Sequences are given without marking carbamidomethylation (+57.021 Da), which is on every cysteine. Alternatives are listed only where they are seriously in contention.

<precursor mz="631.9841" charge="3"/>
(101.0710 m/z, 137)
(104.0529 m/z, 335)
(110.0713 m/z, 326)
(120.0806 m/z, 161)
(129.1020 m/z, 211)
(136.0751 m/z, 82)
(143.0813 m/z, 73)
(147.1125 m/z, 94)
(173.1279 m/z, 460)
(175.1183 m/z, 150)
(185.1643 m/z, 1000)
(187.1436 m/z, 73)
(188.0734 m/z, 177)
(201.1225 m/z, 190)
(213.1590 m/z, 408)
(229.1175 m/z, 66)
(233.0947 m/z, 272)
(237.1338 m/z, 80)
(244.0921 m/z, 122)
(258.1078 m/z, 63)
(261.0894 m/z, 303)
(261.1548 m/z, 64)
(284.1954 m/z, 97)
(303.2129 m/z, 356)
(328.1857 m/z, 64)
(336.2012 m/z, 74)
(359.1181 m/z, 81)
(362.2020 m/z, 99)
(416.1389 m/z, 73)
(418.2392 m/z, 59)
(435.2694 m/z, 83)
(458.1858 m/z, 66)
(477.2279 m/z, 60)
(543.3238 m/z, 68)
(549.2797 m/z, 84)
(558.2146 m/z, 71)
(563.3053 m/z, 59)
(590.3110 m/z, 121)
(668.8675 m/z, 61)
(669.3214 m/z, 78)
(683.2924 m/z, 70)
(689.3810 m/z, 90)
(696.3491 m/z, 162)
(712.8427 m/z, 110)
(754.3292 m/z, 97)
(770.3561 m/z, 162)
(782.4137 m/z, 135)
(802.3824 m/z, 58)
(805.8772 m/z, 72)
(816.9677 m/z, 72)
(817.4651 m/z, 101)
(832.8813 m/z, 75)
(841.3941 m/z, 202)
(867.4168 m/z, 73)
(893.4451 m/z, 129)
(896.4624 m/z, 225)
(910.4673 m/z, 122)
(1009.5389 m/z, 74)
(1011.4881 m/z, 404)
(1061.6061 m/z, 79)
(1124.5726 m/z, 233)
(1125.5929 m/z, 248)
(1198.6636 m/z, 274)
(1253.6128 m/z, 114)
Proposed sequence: LVAADGNEIDSLFMDKR (near certain, 99%)
Modified residues: none; Monoisotopic mass: 1892.9302 Da; Precursor error: +0.1 ppm; Share of listed intensity explained: 54%; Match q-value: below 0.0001; Source protein: Phosphatidylserine lipase ABHD16A-like (LOC116292902, A0A6P8HU10)
Peak assignments:
- y1, 175.1183
- y2, 303.2129
- y3, 418.2392
- y4, 549.2797
- y5, 696.3491
- y7, 896.4624
- y8, 1011.4881
- y9, 1124.5726
- y10, 1253.6128
- y12++, 712.8427
- y14++, 805.8772
- y15++, 841.3941
- b2, 213.1590
- b3, 284.1954
- y15-NH3++, 832.8813
- a2, 185.1643
- internal-AA, 143.0813
- internal-SL-CO, 173.1279
- internal-SL, 201.1225
- internal-ID, 229.1175
- internal-NE, 244.0921
- internal-AAD, 258.1078
- internal-DGNE, 416.1389
- imm(M), 104.0529
- imm(F), 120.0806

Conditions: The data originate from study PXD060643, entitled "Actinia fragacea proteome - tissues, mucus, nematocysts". This sample is of Actinia fragacea origin. Experimental condition: material: nematocysts; extract: SDT buffer protein extract, trypsin digest. Proteolysis was carried out with trypsin. The experiment used Q Exactive HF as its mass spectrometer.